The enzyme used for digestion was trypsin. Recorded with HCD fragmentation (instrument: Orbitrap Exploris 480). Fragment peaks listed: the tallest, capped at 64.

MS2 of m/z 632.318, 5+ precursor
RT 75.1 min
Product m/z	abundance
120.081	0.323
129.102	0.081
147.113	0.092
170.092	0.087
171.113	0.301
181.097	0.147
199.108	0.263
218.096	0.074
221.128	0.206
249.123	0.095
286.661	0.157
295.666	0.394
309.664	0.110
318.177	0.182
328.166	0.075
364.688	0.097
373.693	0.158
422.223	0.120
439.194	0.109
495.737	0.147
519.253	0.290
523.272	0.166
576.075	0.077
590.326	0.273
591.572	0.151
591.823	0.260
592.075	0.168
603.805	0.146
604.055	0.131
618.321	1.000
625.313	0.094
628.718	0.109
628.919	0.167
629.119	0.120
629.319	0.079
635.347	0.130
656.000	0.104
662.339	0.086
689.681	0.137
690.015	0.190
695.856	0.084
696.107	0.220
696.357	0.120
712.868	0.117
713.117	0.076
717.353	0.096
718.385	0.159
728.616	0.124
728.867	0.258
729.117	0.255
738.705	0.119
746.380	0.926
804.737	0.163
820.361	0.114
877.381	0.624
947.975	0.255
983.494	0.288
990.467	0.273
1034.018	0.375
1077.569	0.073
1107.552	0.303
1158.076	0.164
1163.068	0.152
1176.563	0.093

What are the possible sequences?
SSRTSVQPTFTASQYRALSVLGCGHTSSTK
Probability: 99%

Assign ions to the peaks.
y1 +K = 147.11; y4 +SST = 422.22; y5 +T = 523.27; y7 +GH = 717.35; y8 +C = 820.36; y9 +G = 877.38; y9 2+ = 439.19; y10 +L = 990.47; y10 2+ = 495.74; y12 +SV = 1176.56; y18 2+ = 947.98; y19 2+ +A = 983.49; y19 3+ = 656.00; y20 2+ +T = 1034.02; y20 3+ = 689.68; y21 2+ +F = 1107.55; y21 3+ = 738.71; y22 2+ +T = 1158.08; y23 3+ +P = 804.74; b5 = 519.25; b6 +V = 618.32; b6 2+ = 309.66; b7 +Q = 746.38; b7 2+ = 373.69; y1-H2O = 129.10; b7-H2O 2+ = 364.69; a6 = 590.33; a7 = 718.39; p-H2O 5+ = 628.72; p-NH3 5+ = 628.92; int(LG) = 171.11; int(PT-H2O) = 181.10; int(PT) = 199.11; int(TF-CO) = 221.13; int(TF) = 249.12; Imm-F = 120.08; p-NH3 5+ isotope = 629.12; p-NH3 5+ 2nd isotope = 629.32; y20 3+ isotope = 690.02

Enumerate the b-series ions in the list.
b5, b6 and b7.

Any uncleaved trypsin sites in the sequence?
Count: 2. Location: after R3 and R16.

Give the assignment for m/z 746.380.
The ion b7 accounts for m/z 746.380: the first 7 residues (SSRTSVQ), charge 1+.

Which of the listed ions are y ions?
y1, y4, y5, y7, y8, y9, y10, y12, y18, y19, y20, y21, y22 and y23.